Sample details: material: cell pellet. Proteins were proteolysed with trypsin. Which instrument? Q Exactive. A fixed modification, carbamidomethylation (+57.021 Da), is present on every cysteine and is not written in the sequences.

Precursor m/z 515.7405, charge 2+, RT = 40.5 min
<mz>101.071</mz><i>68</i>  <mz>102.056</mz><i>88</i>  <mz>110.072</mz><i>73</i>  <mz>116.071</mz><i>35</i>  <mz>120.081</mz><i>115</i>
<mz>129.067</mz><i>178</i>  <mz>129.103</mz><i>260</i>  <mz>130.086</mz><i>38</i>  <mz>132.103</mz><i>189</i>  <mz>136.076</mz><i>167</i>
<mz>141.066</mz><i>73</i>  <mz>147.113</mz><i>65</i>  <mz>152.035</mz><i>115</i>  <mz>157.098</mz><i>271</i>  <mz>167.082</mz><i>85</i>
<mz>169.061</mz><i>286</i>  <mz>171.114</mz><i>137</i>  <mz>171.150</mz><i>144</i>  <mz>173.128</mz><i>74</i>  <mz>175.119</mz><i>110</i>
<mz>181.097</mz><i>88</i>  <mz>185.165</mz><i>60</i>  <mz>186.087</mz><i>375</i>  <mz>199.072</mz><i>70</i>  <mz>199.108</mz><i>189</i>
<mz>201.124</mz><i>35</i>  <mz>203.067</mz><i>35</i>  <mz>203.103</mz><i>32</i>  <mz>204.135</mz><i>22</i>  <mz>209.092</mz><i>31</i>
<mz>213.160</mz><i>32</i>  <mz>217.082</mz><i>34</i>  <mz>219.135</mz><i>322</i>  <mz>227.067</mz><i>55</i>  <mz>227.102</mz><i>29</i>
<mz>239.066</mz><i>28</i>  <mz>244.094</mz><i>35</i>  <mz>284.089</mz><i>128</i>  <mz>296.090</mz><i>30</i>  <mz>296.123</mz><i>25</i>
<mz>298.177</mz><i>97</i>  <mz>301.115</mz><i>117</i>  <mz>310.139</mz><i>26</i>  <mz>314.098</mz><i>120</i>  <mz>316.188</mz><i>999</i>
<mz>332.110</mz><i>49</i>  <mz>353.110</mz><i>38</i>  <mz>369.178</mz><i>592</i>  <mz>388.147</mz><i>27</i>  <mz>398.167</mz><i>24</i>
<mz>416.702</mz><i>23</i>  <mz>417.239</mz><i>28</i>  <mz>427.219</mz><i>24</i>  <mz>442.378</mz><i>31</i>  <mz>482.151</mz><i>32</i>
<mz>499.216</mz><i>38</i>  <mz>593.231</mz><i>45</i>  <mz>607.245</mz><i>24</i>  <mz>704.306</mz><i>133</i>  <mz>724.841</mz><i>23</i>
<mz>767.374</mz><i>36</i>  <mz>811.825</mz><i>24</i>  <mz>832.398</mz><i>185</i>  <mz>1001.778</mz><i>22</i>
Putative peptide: GQDSEPTPSL
How sure: near certain
Mods: none
Chemical formula: C42H67N11O19
Calculated mass: 1029.4615 Da
Error: +4.8 ppm
Bond coverage: 7 of 9
Precursor neutral mass: 1029.466 Da
Matched peaks:
101.071 imm(Q)
102.056 imm(E)
132.103 y1+
169.061 b2-NH3+
186.087 b2+
201.124 y2-H2O+
219.135 y2+
284.089 b3-NH3+
298.177 y3-H2O+
301.115 b3+
314.098 int. DSE-H2O
316.188 y3+
332.110 int. DSE
388.147 b4+
417.239 y4+